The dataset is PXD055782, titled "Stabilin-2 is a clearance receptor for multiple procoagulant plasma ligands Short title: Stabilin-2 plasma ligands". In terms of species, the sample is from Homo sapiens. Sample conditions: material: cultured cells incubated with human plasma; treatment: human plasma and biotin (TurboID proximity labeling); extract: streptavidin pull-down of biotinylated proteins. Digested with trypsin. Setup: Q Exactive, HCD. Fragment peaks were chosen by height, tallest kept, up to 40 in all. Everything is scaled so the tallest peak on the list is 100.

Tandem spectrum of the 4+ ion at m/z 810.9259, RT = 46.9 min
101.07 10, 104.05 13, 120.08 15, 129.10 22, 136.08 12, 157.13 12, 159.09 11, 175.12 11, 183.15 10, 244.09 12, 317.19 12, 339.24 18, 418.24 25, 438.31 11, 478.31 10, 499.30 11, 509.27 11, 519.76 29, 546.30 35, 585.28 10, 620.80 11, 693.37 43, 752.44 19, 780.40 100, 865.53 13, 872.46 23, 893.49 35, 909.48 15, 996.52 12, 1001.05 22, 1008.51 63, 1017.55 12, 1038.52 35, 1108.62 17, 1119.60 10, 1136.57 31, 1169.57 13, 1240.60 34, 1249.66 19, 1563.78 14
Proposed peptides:
* KHLVESTNEMAPLKVWQLQDLSFQTAAR (prob. 0.99)
Molecular formula: C144H230N40O43S; Monoisotopic mass: 3239.6761 Da; Error: -0.5 ppm; Backbone bonds with an ion: 16 of 27; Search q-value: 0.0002; Taxon: Homo sapiens; Measured neutral mass: 3239.674 Da; Stretches of unproven order: K1-V4, E5-N8, P12-V15, W16-Q17
Ion assignments: y1+ at 175.12, y3+ at 317.19, y4+ at 418.24, y5+ at 546.30, y6+ at 693.37, y7+ at 780.40, y8+ at 893.49, y9+ at 1008.51, y10+ at 1136.57, y11+ at 1249.66, y13+ at 1563.78, y17++ at 1001.05, b4+ at 478.31, b8+ at 909.48, b9+ at 1038.52, b9++ at 519.76, b10+ at 1169.57, b10++ at 585.28, b11+ at 1240.60, b11++ at 620.80, b17++ at 996.52, int(NE) at 244.09, int(PLK) at 339.24, int(PLKV) at 438.31, int(PLKVWQ) at 752.44, Imm-Q at 101.07, Imm-M at 104.05, Imm-F at 120.08, Imm-W at 159.09